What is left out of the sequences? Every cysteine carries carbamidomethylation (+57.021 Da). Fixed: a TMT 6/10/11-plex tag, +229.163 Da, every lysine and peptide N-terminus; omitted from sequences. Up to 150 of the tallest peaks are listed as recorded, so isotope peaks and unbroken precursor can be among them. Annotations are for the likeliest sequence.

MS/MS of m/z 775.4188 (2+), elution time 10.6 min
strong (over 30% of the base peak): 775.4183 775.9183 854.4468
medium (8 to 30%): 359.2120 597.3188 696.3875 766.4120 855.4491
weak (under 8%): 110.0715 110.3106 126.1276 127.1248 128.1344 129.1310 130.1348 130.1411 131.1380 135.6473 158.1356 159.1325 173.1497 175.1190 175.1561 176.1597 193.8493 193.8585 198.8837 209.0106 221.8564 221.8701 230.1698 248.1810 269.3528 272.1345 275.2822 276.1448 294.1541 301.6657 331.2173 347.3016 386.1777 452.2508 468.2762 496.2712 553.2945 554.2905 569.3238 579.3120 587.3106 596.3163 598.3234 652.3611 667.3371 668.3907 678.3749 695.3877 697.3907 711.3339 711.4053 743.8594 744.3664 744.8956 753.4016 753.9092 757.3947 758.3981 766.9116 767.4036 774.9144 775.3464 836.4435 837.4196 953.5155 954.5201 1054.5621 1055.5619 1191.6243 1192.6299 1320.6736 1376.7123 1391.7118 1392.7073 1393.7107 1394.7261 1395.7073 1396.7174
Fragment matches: 175.12 is y_1, 757.39 is y_7, 854.45 is y_8, 953.52 is y_9, 1054.56 is y_10, 1191.62 is y_11, 596.32 is y_11^2, 359.21 is b_1, 496.27 is b_2, 597.32 is b_3, 696.39 is b_4, 272.13 is y_2-NH3, 386.18 is y_3-NH3, 836.44 is y_8-H2O, 837.42 is y_8-NH3, 587.31 is y_11-H2O^2, 579.31 is b_3-H2O, 678.37 is b_4-H2O, 331.22 is a_1, 468.28 is a_2, 569.32 is a_3, 668.39 is a_4, 766.41 is precursor-H2O^2, 775.42 is precursor^2, 452.25 is PPTGV internal, 110.07 is imm. H, 230.17 is tag ion, 126.13 is reporter, 127.12 is reporter, 128.13 is reporter, 129.13 is reporter, 130.13 is reporter, 130.14 is reporter, 131.14 is reporter, 598.32 is b_3 13C, 697.39 is b_4 13C, 758.40 is y_7 13C, 766.91 is precursor-H2O^2 13C, 775.92 is precursor^2 13C, 855.45 is y_8 13C, 954.52 is y_9 13C, 1055.56 is y_10 13C, 1192.63 is y_11 13C
Leading candidate: EHTVPPTGVNNR (0.99)
PTMs: only the fixed ones | Molecular formula: C63[13C]4H109N20[15N]O21 | Monoisotopic mass: 1548.8211 Da | Precursor mass error: +1.2 ppm | Bond coverage: 6 of 11 | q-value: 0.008

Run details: The biological material was derived from Oceanidesulfovibrio marinus. Experimental condition: run type: fraction series; strain: CS1; material: cells. Proteolysis: trypsin. The fragmentation method was HCD, and the measurements were made on Q Exactive Plus.